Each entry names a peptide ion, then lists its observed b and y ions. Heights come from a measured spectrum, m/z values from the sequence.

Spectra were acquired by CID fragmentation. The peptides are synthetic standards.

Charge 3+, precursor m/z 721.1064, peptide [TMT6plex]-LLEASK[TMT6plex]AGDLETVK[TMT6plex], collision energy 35
	[343.254,7] b(1)
	[376.276,28] y(1)
	[456.338,15] b(2)
	[475.344,6] y(2)
	[495.787,1] y(7)²⁺
	[531.306,3] y(8)²⁺
	[550.858,10] b(6)²⁺
	[576.392,10] y(3)
	[585.381,13] b(3)
	[586.376,14] b(7)²⁺
	[614.887,7] b(8)²⁺
	[656.418,17] b(4)
	[672.400,100] b(9)²⁺
	[705.434,20] y(4)
	[709.935,22] y(9)²⁺
	[728.942,5] b(10)²⁺
	[743.450,4] b(5)
	[753.451,6] y(10)²⁺
	[788.969,15] y(11)²⁺
	[793.464,12] b(11)²⁺
	[818.518,31] y(5)
	[843.988,9] b(12)²⁺
	[853.490,11] y(12)²⁺
	[893.522,13] b(13)²⁺
	[910.032,18] y(13)²⁺
	[933.545,4] y(6)
	[990.567,5] y(7)
	[1061.604,3] y(8)
	[1100.708,1] b(6)
	[1171.745,3] b(7)
	[1343.793,2] b(9)

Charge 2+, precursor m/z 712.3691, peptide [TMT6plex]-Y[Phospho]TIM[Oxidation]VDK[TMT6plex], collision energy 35
	[376.276,100] y(1)
	[473.200,13] b(1)
	[476.273,1] y(6)²⁺
	[491.303,20] y(2)
	[574.248,8] b(2)
	[590.371,15] y(3)
	[687.332,16] b(3)
	[737.406,9] y(4)
	[834.367,9] b(4)
	[850.491,4] y(5)
	[933.435,9] b(5)
	[951.538,12] y(6)
	[1048.462,73] b(6)

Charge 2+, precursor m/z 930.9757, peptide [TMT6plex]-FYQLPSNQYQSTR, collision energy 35
	[363.199,1] y(3)
	[377.239,13] b(1)
	[491.257,2] y(4)
	[540.302,16] b(2)
	[654.321,3] y(5)
	[668.361,62] b(3)
	[781.445,56] b(4)
	[782.379,14] y(6)
	[878.497,3] b(5)
	[896.422,3] y(7)
	[965.529,2] b(6)
	[983.454,4] y(8)
	[1080.507,100] y(9)
	[1193.591,24] y(10)
	[1207.631,5] b(8)
	[1321.650,13] y(11)
	[1370.694,4] b(9)
	[1484.713,21] y(12)
	[1498.753,4] b(10)
	[1585.785,1] b(11)
	[1686.833,3] b(12)

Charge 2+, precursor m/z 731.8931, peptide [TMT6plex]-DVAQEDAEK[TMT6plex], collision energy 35
	[345.197,35] b(1)
	[346.195,2] y(4)²⁺
	[376.276,33] y(1)
	[444.266,26] b(2)
	[474.745,1] y(6)²⁺
	[505.318,10] y(2)
	[515.303,27] b(3)
	[559.798,2] y(8)²⁺
	[576.355,100] y(3)
	[643.361,20] b(4)
	[691.382,23] y(4)
	[772.404,20] b(5)
	[820.425,19] y(5)
	[887.431,93] b(6)
	[948.484,17] y(6)
	[958.468,12] b(7)
	[1019.521,37] y(7)
	[1087.510,32] b(8)
	[1118.589,27] y(8)

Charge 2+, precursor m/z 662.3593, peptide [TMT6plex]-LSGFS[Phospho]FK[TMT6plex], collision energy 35
	[343.254,18] b(1)
	[376.276,35] y(1)
	[430.286,12] b(2)
	[447.720,2] y(5)²⁺
	[487.308,9] b(3)
	[491.236,3] y(6)²⁺
	[523.344,68] y(2)
	[634.376,100] b(4)
	[690.343,5] y(3)
	[801.375,6] b(5)
	[837.411,2] y(4)
	[894.432,4] y(5)
	[948.443,4] b(6)
	[981.464,11] y(6)

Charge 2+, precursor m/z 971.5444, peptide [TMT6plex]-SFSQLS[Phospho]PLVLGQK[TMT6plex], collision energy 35
	[317.202,4] b(1)
	[376.276,20] y(1)
	[443.800,6] y(6)²⁺
	[464.271,8] b(2)
	[492.326,1] y(7)²⁺
	[504.334,6] y(2)
	[551.303,7] b(3)
	[561.356,35] y(3)
	[674.440,56] y(4)
	[679.361,20] b(4)
	[773.508,20] y(5)
	[792.445,26] b(5)
	[813.447,2] y(12)²⁺
	[886.592,31] y(6)
	[959.444,2] b(6)
	[983.645,100] y(7)
	[1056.496,2] b(7)
	[1150.643,6] y(8)
	[1169.581,5] b(8)
	[1263.728,5] y(9)
	[1268.649,15] b(9)
	[1381.733,11] b(10)
	[1438.754,1] b(11)
	[1478.818,3] y(11)
	[1566.813,4] b(12)

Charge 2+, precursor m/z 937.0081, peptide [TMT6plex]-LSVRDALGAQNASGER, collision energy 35
	[343.254,7] b(1)
	[361.183,1] y(3)
	[430.286,8] b(2)
	[448.215,7] y(4)
	[519.252,5] y(5)
	[529.355,8] b(3)
	[620.864,5] b(10)²⁺
	[633.295,9] y(6)
	[672.834,4] y(13)²⁺
	[677.886,14] b(11)²⁺
	[685.456,15] b(4)
	[713.404,11] b(12)²⁺
	[722.369,7] y(14)²⁺
	[756.920,3] b(13)²⁺
	[761.354,4] y(7)
	[765.885,8] y(15)²⁺
	[785.431,4] b(14)²⁺
	[800.483,81] b(5)
	[832.391,16] y(8)
	[849.952,59] b(15)²⁺
	[871.520,11] b(6)
	[889.412,15] y(9)
	[984.604,8] b(7)
	[1002.496,8] y(10)
	[1041.625,7] b(8)
	[1073.533,100] y(11)
	[1112.662,3] b(9)
	[1188.560,30] y(12)
	[1240.721,5] b(10)
	[1344.661,3] y(13)
	[1354.764,7] b(11)
	[1425.801,3] b(12)
	[1512.833,3] b(13)
	[1530.762,3] y(15)
	[1569.855,3] b(14)
	[1698.897,46] b(15)

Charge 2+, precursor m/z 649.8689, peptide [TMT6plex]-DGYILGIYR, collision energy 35
	[338.182,6] y(2)
	[345.197,41] b(1)
	[367.732,1] y(6)²⁺
	[402.219,12] b(2)
	[449.263,1] y(7)²⁺
	[451.266,3] y(3)
	[508.288,23] y(4)
	[565.282,47] b(3)
	[621.372,29] y(5)
	[678.366,67] b(4)
	[734.456,21] y(6)
	[791.450,46] b(5)
	[848.472,100] b(6)
	[897.519,13] y(7)
	[954.541,89] y(8)
	[961.556,77] b(7)
	[1124.619,28] b(8)

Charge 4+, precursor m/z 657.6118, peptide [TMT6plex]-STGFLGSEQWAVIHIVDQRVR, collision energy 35
	[274.187,2] y(2)
	[279.677,19] y(4)²⁺
	[317.202,1] b(1)
	[341.533,2] y(8)³⁺
	[386.725,2] y(6)²⁺
	[412.251,1] y(10)³⁺
	[418.250,2] b(2)
	[430.288,2] y(3)
	[435.930,2] y(11)³⁺
	[443.267,2] y(7)²⁺
	[475.271,9] b(3)
	[497.956,9] y(12)³⁺
	[511.796,6] y(8)²⁺
	[540.642,8] y(13)³⁺
	[558.347,19] y(4)
	[568.338,16] y(9)²⁺
	[583.657,7] y(14)³⁺
	[612.667,28] y(15)³⁺
	[617.873,27] y(10)²⁺
	[622.340,69] b(4)
	[631.674,48] y(16)³⁺
	[669.369,9] y(17)³⁺
	[673.374,2] y(5)
	[718.392,3] y(18)³⁺
	[735.424,39] b(5)
	[737.399,5] y(19)³⁺
	[746.431,100] y(12)²⁺
	[771.082,2] y(20)³⁺
	[772.442,2] y(6)
	[785.420,4] b(19)³⁺
	[792.445,22] b(6)
	[810.460,70] y(13)²⁺
	[818.443,7] b(20)³⁺
	[871.957,4] b(14)²⁺
	[874.981,28] y(14)²⁺
	[879.477,12] b(7)
	[918.497,25] y(15)²⁺
	[928.499,2] b(15)²⁺
	[947.008,70] y(16)²⁺
	[978.033,1] b(16)²⁺
	[1003.550,6] y(17)²⁺
	[1008.520,7] b(8)
	[1035.547,19] b(17)²⁺
	[1136.578,9] b(9)

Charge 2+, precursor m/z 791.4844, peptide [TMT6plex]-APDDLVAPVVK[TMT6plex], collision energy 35
	[301.207,25] b(1)
	[371.755,1] y(5)²⁺
	[376.276,35] y(1)
	[475.344,21] y(2)
	[513.287,51] b(3)
	[535.345,1] y(8)²⁺
	[574.413,4] y(3)
	[592.858,1] y(9)²⁺
	[628.314,100] b(4)
	[641.384,7] y(10)²⁺
	[671.465,88] y(4)
	[741.398,41] b(5)
	[742.502,55] y(5)
	[840.466,41] b(6)
	[841.571,26] y(6)
	[911.504,57] b(7)
	[954.655,85] y(7)
	[1008.556,3] b(8)
	[1069.682,48] y(8)
	[1107.625,15] b(9)
	[1206.693,19] b(10)
	[1281.762,54] y(10)

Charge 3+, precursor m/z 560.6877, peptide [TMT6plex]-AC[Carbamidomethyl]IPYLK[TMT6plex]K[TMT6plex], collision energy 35
	[188.642,5] y(1)²⁺
	[301.207,28] b(1)
	[367.270,15] y(2)²⁺
	[376.276,44] y(1)
	[423.812,24] y(3)²⁺
	[461.238,78] b(2)
	[505.344,9] y(4)²⁺
	[553.871,92] y(5)²⁺
	[574.322,64] b(3)
	[610.413,44] y(6)²⁺
	[652.894,59] b(7)²⁺
	[671.375,2] b(4)
	[690.428,100] y(7)²⁺
	[733.534,22] y(2)
	[834.438,15] b(5)
	[846.618,11] y(3)
	[947.522,13] b(6)
	[1009.681,5] y(4)
	[1106.734,47] y(5)
	[1219.818,1] y(6)